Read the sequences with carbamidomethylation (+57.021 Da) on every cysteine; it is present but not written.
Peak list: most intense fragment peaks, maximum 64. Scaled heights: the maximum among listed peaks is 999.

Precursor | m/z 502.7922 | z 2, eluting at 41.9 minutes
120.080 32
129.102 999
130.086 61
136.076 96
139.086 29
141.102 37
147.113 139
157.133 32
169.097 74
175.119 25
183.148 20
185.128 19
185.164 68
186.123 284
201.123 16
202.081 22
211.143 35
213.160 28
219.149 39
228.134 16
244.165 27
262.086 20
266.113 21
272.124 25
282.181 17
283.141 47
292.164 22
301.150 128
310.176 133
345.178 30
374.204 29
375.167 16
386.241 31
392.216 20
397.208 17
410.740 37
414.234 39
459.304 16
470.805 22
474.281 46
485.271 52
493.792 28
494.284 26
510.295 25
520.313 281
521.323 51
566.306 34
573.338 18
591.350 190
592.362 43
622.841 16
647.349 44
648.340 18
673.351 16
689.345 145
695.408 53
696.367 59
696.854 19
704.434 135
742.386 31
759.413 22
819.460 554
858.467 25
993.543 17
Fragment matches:
- 147.11: y1 +K
- 310.18: y2 +Y
- 520.31: y4 +PL
- 591.35: y5 +A
- 704.43: y6 +I
- 819.46: y7 +D
- 474.28: y8(2+) +K
- 186.12: b2 +GK
- 301.15: b3 +D
- 414.23: b4 +I
- 485.27: b5 +A
- 695.41: b7 +PL
- 858.47: b8 +Y
- 129.10: y1-H2O
- 130.09: y1-NH3
- 292.16: y2-H2O
- 169.10: b2-NH3
- 283.14: b3-H2O
- 397.21: b4-NH3
- 386.24: a4
- 493.79: precursor-H2O(2+)
- 494.28: precursor-NH3(2+)
- 157.13: internal IA-CO
- 183.15: internal PL-CO
- 185.13: internal IA
- 211.14: internal PL
- 282.18: internal IAP
- 374.20: internal PLY
- 136.08: imm. Y
Ranking: {"GKDIAPLYK": 0.99}
Precursor neutral mass: 1003.570 Da | Residues the ladder does not order: P6-L7

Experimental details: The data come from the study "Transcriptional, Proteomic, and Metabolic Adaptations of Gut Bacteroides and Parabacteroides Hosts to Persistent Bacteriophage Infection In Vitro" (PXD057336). Proteins were proteolysed with trypsin. Fragmentation was carried out by HCD, with Orbitrap Exploris 480 as the instrument.